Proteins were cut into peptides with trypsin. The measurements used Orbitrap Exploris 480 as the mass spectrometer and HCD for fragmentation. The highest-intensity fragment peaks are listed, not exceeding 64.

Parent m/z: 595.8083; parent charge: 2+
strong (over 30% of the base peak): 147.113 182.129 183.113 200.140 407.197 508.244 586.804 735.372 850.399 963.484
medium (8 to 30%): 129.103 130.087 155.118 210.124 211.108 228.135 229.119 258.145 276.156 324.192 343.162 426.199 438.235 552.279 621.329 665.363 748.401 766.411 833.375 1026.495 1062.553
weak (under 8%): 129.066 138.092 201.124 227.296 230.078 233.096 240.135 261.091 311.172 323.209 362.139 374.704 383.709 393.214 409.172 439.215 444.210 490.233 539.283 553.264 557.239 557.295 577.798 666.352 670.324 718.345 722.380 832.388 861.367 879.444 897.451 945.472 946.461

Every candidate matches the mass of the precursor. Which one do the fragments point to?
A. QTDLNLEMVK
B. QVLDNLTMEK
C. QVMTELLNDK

B, sequence QVLDNLTMEK.

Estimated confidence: 99%
Matched peaks: {"y1": 147.113, "y2": 276.156, "y3": 407.197, "y4": 508.244, "y5": 621.329, "y5 2+": 311.172, "y6": 735.372, "y7": 850.399, "y8": 963.484, "y9": 1062.553, "b2": 228.135, "y1-H2O": 129.103, "y1-NH3": 130.087, "y2-H2O": 258.145, "y4-H2O": 490.233, "y6-NH3": 718.345, "y7-H2O": 832.388, "y7-NH3": 833.375, "y8-H2O": 945.472, "y8-NH3": 946.461, "b2-H2O": 210.124, "b2-NH3": 211.108, "b3-H2O": 323.209, "b3-NH3": 324.192, "b4-H2O": 438.235, "b4-NH3": 439.215, "b5-H2O": 552.279, "b5-NH3": 553.264, "b6-H2O": 665.363, "b6-NH3": 666.352, "b7-H2O": 766.411, "b8-H2O": 897.451, "b9-H2O": 1026.495, "a2": 200.140, "p-H2O 2+": 586.804, "int. LD-CO": 201.124, "int. LD": 229.119, "int. DN": 230.078, "int. TM": 233.096, "int. ME": 261.091, "int. LDN": 343.162, "int. TME": 362.139, "int. DNLT": 444.210}